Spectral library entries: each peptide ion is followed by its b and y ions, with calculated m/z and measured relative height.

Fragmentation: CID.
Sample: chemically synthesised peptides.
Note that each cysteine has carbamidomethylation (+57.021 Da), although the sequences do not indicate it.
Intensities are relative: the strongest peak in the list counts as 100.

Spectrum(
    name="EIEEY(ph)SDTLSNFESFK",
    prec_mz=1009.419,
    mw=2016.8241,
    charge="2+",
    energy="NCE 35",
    peaks=[(294.181,1.0,"y2"),(372.177,2.0,"b3"),(381.213,11.0,"y3"),(486.245,2.0,"y8^2+"),(510.256,8.0,"y4"),(594.283,1.0,"y10^2+"),(637.799,2.0,"y11^2+"),(657.324,12.0,"y5"),(744.249,8.0,"b5"),(759.313,1.0,"y12^2+"),(771.367,25.0,"y6"),(823.835,5.0,"y13^2+"),(831.281,5.0,"b6"),(858.399,100.0,"y7"),(888.356,20.0,"y14^2+"),(944.898,3.0,"y15^2+"),(946.308,13.0,"b7"),(971.483,25.0,"y8"),(1047.355,8.0,"b8"),(1072.531,17.0,"y9"),(1160.439,22.0,"b9"),(1187.558,12.0,"y10"),(1247.472,5.0,"b10"),(1274.590,27.0,"y11"),(1361.514,4.0,"b11"),(1508.583,5.0,"b12"),(1517.620,9.0,"y12"),(1637.625,6.0,"b13"),(1646.662,4.0,"y13"),(1724.657,2.0,"b14"),(1775.705,1.0,"y14"),(1871.726,2.0,"b15")]
)

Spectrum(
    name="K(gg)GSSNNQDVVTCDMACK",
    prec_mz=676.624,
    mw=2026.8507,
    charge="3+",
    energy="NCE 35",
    peaks=[(255.114,1.0,"y4^2+"),(294.640,1.0,"b5^2+"),(300.167,2.0,"b2"),(307.143,10.0,"y2"),(312.628,1.0,"y5^2+"),(351.662,2.0,"b6^2+"),(378.181,12.0,"y3"),(387.199,3.0,"b3"),(392.643,6.0,"y6^2+"),(415.691,8.0,"b7^2+"),(443.167,26.0,"y7^2+"),(473.205,33.0,"b8^2+"),(474.231,6.0,"b4"),(492.701,22.0,"y8^2+"),(509.221,26.0,"y4"),(522.739,62.0,"b9^2+"),(542.235,13.0,"y9^2+"),(572.273,38.0,"b10^2+"),(588.274,7.0,"b5"),(599.749,7.0,"y10^2+"),(622.797,27.0,"b11^2+"),(624.248,23.0,"y5"),(663.778,10.0,"y11^2+"),(702.317,22.0,"b6"),(702.812,11.0,"b12^2+"),(720.799,4.0,"y12^2+"),(760.326,9.0,"b13^2+"),(777.821,3.0,"y13^2+"),(784.279,47.0,"y6"),(821.337,4.0,"y14^2+"),(825.846,12.0,"b14^2+"),(830.375,9.0,"b7"),(861.365,13.0,"b15^2+"),(864.853,3.0,"y15^2+"),(885.326,100.0,"y7"),(893.364,5.0,"y16^2+"),(941.380,27.0,"b16^2+"),(945.402,11.0,"b8"),(984.395,66.0,"y8"),(1044.470,13.0,"b9"),(1083.463,8.0,"y9"),(1143.539,10.0,"b10"),(1198.490,6.0,"y10")]
)

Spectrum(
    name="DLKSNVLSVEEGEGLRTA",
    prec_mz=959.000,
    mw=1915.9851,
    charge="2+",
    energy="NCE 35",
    peaks=[(347.204,5.0,"y3"),(357.213,3.0,"b3"),(444.245,3.0,"b4"),(460.288,3.0,"y4"),(517.309,21.0,"y5"),(543.295,2.0,"b10^2+"),(558.288,4.0,"b5"),(607.817,1.0,"b11^2+"),(630.825,1.0,"y12^2+"),(646.352,4.0,"y6"),(657.357,18.0,"b6"),(680.359,1.0,"y13^2+"),(700.849,2.0,"b13^2+"),(703.373,33.0,"y7"),(729.360,3.0,"b14^2+"),(737.381,1.0,"y14^2+"),(770.441,22.0,"b7"),(780.897,4.0,"y15^2+"),(832.416,25.0,"y8"),(844.944,34.0,"y16^2+"),(857.473,13.0,"b8"),(863.952,15.0,"b16^2+"),(901.486,100.0,"y17^2+"),(914.476,37.0,"b17^2+"),(961.458,2.0,"y9"),(1060.527,25.0,"y10"),(1085.584,10.0,"b10"),(1147.559,83.0,"y11"),(1214.626,11.0,"b11"),(1260.643,76.0,"y12"),(1271.648,3.0,"b12"),(1359.711,14.0,"y13"),(1400.690,10.0,"b13"),(1473.754,16.0,"y14"),(1560.786,34.0,"y15"),(1570.796,4.0,"b15")]
)

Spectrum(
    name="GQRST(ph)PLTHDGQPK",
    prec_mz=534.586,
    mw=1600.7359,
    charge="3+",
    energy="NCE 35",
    peaks=[(186.087,1.0,"b2"),(244.166,5.0,"y2"),(305.621,3.0,"b5^2+"),(341.169,15.0,"y6^2+"),(342.188,3.0,"b3"),(354.147,2.0,"b6^2+"),(372.224,1.0,"y3"),(391.693,18.0,"y7^2+"),(410.689,2.0,"b7^2+"),(429.246,12.0,"y4"),(448.235,16.0,"y8^2+"),(461.213,5.0,"b8^2+"),(496.762,100.0,"y9^2+"),(544.273,7.0,"y5"),(587.269,3.0,"y10^2+"),(610.234,21.0,"b5"),(615.767,3.0,"b11^2+"),(630.785,10.0,"y11^2+"),(679.796,9.0,"b12^2+"),(681.331,12.0,"y6"),(707.287,2.0,"b6"),(708.835,3.0,"y12^2+"),(728.322,3.0,"b13^2+"),(782.379,12.0,"y7"),(820.371,2.0,"b7"),(895.463,2.0,"y8"),(921.419,1.0,"b8")]
)

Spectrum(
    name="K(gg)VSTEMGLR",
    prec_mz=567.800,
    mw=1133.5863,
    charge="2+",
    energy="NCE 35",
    peaks=[(175.119,2.0,"y1"),(288.203,1.0,"y2"),(342.214,22.0,"b2"),(345.224,5.0,"y3"),(429.246,13.0,"b3"),(476.265,12.0,"y4"),(530.293,3.0,"b4"),(605.308,5.0,"y5"),(659.336,4.0,"b5"),(706.355,14.0,"y6"),(790.376,4.0,"b6"),(793.387,100.0,"y7"),(892.456,8.0,"y8"),(960.482,3.0,"b8")]
)

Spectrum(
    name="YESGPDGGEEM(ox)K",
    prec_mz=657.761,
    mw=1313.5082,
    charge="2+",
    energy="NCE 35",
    peaks=[(293.113,27.0,"b2"),(294.148,10.0,"y2"),(380.145,12.0,"b3"),(423.191,3.0,"y3"),(437.167,3.0,"b4"),(439.682,12.0,"y8^2+"),(468.192,4.0,"y9^2+"),(511.708,47.0,"y10^2+"),(534.219,2.0,"b5"),(552.233,3.0,"y4"),(576.230,3.0,"y11^2+"),(609.255,9.0,"y5"),(649.246,46.0,"b6"),(666.276,25.0,"y6"),(706.268,2.0,"b7"),(763.289,2.0,"b8"),(781.303,5.0,"y7"),(878.356,33.0,"y8"),(892.332,4.0,"b9"),(935.378,31.0,"y9"),(1021.375,8.0,"b10"),(1022.410,100.0,"y10"),(1151.452,2.0,"y11"),(1168.410,4.0,"b11")]
)

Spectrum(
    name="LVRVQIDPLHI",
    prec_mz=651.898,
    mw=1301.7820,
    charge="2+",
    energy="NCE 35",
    peaks=[(269.161,18.0,"y2"),(369.261,2.0,"b3"),(382.245,1.0,"y3"),(461.279,7.0,"b8^2+"),(468.329,1.0,"b4"),(479.298,41.0,"y4"),(545.822,1.0,"y9^2+"),(586.351,79.0,"b10^2+"),(594.325,5.0,"y5"),(595.356,19.0,"y10^2+"),(596.388,14.0,"b5"),(707.409,1.0,"y6"),(709.472,5.0,"b6"),(824.499,100.0,"b7"),(921.552,2.0,"b8"),(934.536,2.0,"y8"),(1034.636,48.0,"b9")]
)

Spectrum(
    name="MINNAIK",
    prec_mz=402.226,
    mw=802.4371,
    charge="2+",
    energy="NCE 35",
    peaks=[(147.113,4.0,"y1"),(245.132,21.0,"b2"),(260.197,2.0,"y2"),(331.234,1.0,"y3"),(359.175,3.0,"b3"),(445.277,3.0,"y4"),(544.255,3.0,"b5"),(559.320,100.0,"y5"),(657.339,4.0,"b6"),(672.404,29.0,"y6")]
)

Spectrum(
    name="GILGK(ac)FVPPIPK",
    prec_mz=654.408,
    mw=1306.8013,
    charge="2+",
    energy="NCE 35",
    peaks=[(244.166,26.0,"y2"),(284.197,1.0,"b3"),(341.218,2.0,"b4"),(454.302,3.0,"y4"),(484.302,2.0,"y8^2+"),(511.324,12.0,"b5"),(512.813,4.0,"y9^2+"),(551.355,100.0,"y5"),(569.355,17.0,"y10^2+"),(757.461,82.0,"b7"),(797.492,22.0,"y7"),(854.513,1.0,"b8"),(967.598,2.0,"y8"),(1024.619,6.0,"y9"),(1064.650,73.0,"b10"),(1161.703,1.0,"b11")]
)

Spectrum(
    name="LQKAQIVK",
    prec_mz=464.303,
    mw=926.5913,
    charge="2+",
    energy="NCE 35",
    peaks=[(147.113,5.0,"y1"),(242.150,36.0,"b2"),(246.181,4.0,"y2"),(341.716,2.0,"b6^2+"),(343.732,5.0,"y6^2+"),(359.265,3.0,"y3"),(370.245,2.0,"b3"),(391.250,2.0,"b7^2+"),(407.761,15.0,"y7^2+"),(441.282,6.0,"b4"),(487.324,5.0,"y4"),(558.361,38.0,"y5"),(569.341,2.0,"b5"),(682.425,6.0,"b6"),(686.456,100.0,"y6"),(781.493,16.0,"b7"),(814.515,2.0,"y7")]
)

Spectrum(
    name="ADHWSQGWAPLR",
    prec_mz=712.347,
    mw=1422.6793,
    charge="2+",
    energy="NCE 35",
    peaks=[(288.203,1.0,"y2"),(324.130,31.0,"b3"),(363.154,2.0,"b6^2+"),(385.256,42.0,"y3"),(456.293,49.0,"y4"),(457.746,11.0,"y8^2+"),(510.210,21.0,"b4"),(550.785,2.0,"y9^2+"),(568.749,3.0,"b10^2+"),(597.242,10.0,"b5"),(619.315,100.0,"y10^2+"),(625.291,2.0,"b11^2+"),(642.372,11.0,"y5"),(676.828,5.0,"y11^2+"),(699.394,36.0,"y6"),(725.300,10.0,"b6"),(782.322,7.0,"b7"),(827.452,20.0,"y7"),(914.484,71.0,"y8"),(968.401,32.0,"b8"),(1039.438,35.0,"b9"),(1100.564,46.0,"y9"),(1136.491,1.0,"b10"),(1249.575,7.0,"b11")]
)

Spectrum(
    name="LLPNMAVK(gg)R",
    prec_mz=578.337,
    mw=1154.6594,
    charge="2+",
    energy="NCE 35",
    peaks=[(227.175,3.0,"b2"),(417.257,2.0,"y2"),(465.253,100.0,"y7^2+"),(516.325,2.0,"y3"),(521.795,4.0,"y8^2+"),(569.312,12.0,"b5"),(587.362,2.0,"y4"),(718.403,1.0,"y5"),(929.499,10.0,"y7"),(981.555,1.0,"b8")]
)

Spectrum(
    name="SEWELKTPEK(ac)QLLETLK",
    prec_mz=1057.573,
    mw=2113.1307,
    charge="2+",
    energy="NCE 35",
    peaks=[(361.245,3.0,"y3"),(403.161,4.0,"b3"),(490.287,4.0,"y4"),(532.204,14.0,"b4"),(603.371,1.0,"y5"),(620.861,2.0,"y10^2+"),(645.288,18.0,"b5"),(716.455,5.0,"y6"),(735.432,5.0,"y12^2+"),(756.391,3.0,"b12^2+"),(773.383,4.0,"b6"),(791.974,7.0,"y13^2+"),(812.933,2.0,"b13^2+"),(844.514,4.0,"y7"),(856.496,9.0,"y14^2+"),(874.430,45.0,"b7"),(877.454,5.0,"b14^2+"),(927.978,3.0,"b15^2+"),(949.535,23.0,"y15^2+"),(971.483,1.0,"b8"),(984.520,1.0,"b16^2+"),(1014.057,7.0,"y16^2+"),(1014.619,7.0,"y8"),(1100.526,3.0,"b9"),(1240.715,100.0,"y10"),(1270.631,1.0,"b10"),(1341.762,85.0,"y11"),(1398.690,3.0,"b11"),(1469.857,24.0,"y12"),(1511.774,3.0,"b12"),(1582.941,6.0,"y13"),(1624.858,5.0,"b13"),(1711.984,3.0,"y14"),(1753.901,6.0,"b14"),(1854.948,1.0,"b15"),(1968.032,2.0,"b16")]
)

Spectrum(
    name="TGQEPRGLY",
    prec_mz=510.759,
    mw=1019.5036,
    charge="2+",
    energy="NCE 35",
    peaks=[(159.076,3.0,"b2"),(182.081,19.0,"y1"),(287.135,12.0,"b3"),(295.165,2.0,"y2"),(303.174,3.0,"y5^2+"),(352.187,1.0,"y3"),(363.680,2.0,"b7^2+"),(416.178,45.0,"b4"),(420.222,25.0,"b8^2+"),(431.725,39.0,"y7^2+"),(460.235,9.0,"y8^2+"),(605.341,100.0,"y5"),(669.331,4.0,"b6"),(726.353,2.0,"b7"),(734.383,52.0,"y6"),(839.437,32.0,"b8"),(862.442,6.0,"y7"),(919.463,2.0,"y8")]
)